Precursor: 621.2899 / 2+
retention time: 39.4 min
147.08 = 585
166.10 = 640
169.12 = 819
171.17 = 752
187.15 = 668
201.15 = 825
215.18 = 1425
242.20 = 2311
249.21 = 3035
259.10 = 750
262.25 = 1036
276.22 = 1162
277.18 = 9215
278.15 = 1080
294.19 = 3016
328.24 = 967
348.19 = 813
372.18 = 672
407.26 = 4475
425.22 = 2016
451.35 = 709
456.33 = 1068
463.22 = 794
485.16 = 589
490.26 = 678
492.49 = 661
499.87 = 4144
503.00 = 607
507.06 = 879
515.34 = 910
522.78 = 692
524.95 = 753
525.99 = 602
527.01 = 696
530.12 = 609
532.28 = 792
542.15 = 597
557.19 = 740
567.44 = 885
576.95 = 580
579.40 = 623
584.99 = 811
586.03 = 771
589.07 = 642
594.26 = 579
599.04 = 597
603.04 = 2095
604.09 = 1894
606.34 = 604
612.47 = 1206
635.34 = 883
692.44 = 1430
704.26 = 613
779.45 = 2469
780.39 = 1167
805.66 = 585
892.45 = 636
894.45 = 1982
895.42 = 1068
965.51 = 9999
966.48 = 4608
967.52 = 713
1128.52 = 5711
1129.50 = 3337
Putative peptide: IM(+31.99)ADSGPIYDK (confidence 90%)
Modifications: dioxidation on M2 | Monoisotopic mass: 1240.5646 Da | Intensity explained: 58% | Bonds covered: 10 of 10 | Neutral mass: 1240.565 Da | Residues the ladder does not order: none
Annotated peaks:
y1 +K: 147.08
y2 +D: 262.25
y3 +Y: 425.22
y5 +PI: 635.34
y6 +G: 692.44
y7 +S: 779.45
y8 +D: 894.45
y9 +A: 965.51
y10 +M(+31.99): 1128.52
b2 +IM(+31.99): 277.18
b3 +A: 348.19
b4 +D: 463.22
b7 +SGP: 704.26
y3-18: 407.26
b2-18: 259.10
b5-18: 532.28
a2: 249.21
p-18^2: 612.47
y7 iso1: 780.39
y8 iso1: 895.42
y9 iso1: 966.48
y10 iso1: 1129.50

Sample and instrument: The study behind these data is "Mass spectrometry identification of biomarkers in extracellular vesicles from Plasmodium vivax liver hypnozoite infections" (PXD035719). The protease here was trypsin. Spectra from Orbitrap Fusion Lumos, fragmentation method HCD. Expect fragment mass errors of up to 0.5 m/z.